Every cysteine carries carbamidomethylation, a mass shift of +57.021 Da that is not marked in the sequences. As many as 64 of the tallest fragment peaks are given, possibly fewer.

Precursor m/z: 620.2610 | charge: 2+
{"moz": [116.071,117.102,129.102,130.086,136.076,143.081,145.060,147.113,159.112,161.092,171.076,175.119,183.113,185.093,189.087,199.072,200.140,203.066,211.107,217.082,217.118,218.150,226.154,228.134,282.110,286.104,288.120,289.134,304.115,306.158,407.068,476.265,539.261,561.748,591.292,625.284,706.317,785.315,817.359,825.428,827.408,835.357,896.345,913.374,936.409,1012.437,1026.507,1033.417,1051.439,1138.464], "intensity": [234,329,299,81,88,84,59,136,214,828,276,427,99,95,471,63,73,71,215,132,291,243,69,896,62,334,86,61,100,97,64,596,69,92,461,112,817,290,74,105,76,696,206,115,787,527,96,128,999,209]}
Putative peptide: TSDTEDDGIMR, probability 99%
Modified residues: none; Formula: C47H78N14O23S; Calculated monoisotopic mass: 1238.5085 Da; Precursor error: -0.8 ppm; Bonds covered: 9 of 10; Source protein: AGO4A (AGO4A, K4AT92); Protein positions: 694-704; Order not fixed by the main ion series: G8-I9
Peaks accounted for:
ion	m/z
a2	161.092
b2-H2O	171.076
y1	175.119
b2	189.087
internal DT-H2O	199.072
internal SD	203.066
internal DT	217.082
b3-H2O	286.104
y2-NH3	289.134
b3	304.115
y2	306.158
y4	476.265
y5	591.292
y6	706.317
y7-H2O	817.359
y7	835.357
y8	936.409
y9-H2O	1033.417
y9	1051.439
y10	1138.464
Likely co-fragmented peptide: VQVQCYEDAK/2 at m/z 620.29, with y1 147.113, y2 218.150, b2 228.134, y5 625.284, y6 785.315, y7 913.374, y8 1012.437

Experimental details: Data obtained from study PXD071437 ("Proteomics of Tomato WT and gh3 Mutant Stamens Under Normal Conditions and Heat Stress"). The specimen is from Solanum lycopersicum. The protein sample was treated with trypsin for digestion. MS used: Q Exactive.